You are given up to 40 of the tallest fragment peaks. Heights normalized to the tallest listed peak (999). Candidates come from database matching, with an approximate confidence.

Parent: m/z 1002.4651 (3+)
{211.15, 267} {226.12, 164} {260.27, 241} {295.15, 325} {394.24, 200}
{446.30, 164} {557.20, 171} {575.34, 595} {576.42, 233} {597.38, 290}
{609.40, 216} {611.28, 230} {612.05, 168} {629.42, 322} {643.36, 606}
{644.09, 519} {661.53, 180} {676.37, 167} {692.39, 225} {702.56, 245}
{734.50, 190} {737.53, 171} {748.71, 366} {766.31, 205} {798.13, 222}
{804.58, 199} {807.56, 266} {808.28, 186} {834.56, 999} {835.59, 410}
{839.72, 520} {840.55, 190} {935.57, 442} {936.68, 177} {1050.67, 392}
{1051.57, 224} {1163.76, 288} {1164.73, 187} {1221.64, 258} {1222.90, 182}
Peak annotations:
y2 260.27
b2 295.15
y4 446.30
y5 609.40
b10++ 643.36
b5 692.39
y7 737.53
b12++ 748.71
b13++ 798.13
y8 834.56
y8 M+1 835.59
b14-H2O++ 839.72
y9 935.57
y9 M+1 936.68
y10 1050.67
y10 M+1 1051.57
y11 or b20++ 1163.76
Rank 1: M(ox)M(ox)YYADHHGFPIVTFIDTPGAYADLK, probability 99%
Modified residues: oxidation on M1 and oxidation on M2
Molecular formula: C139H197N31O40S2
Precursor mass error: -1.4 ppm
Share of listed intensity explained: 52%
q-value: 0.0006
Neutral mass: 3004.373 Da
Stretches of unproven order: Y3-A5, D6-F10, P11-I12, T14-I16, G20-A21, A23-D24, L25-K26

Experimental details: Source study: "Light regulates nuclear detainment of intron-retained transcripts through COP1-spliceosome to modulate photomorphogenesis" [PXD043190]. The sample derives from Arabidopsis thaliana. Conditions of this sample: genotype: DCS4 overexpression (Flag tag); treatment: immunoprecipitation bait DCS4 (Flag tag). Proteins were proteolysed with trypsin. Mass spectrometer Orbitrap Fusion, fragmentation HCD. Expect fragment mass errors of up to 0.5 m/z.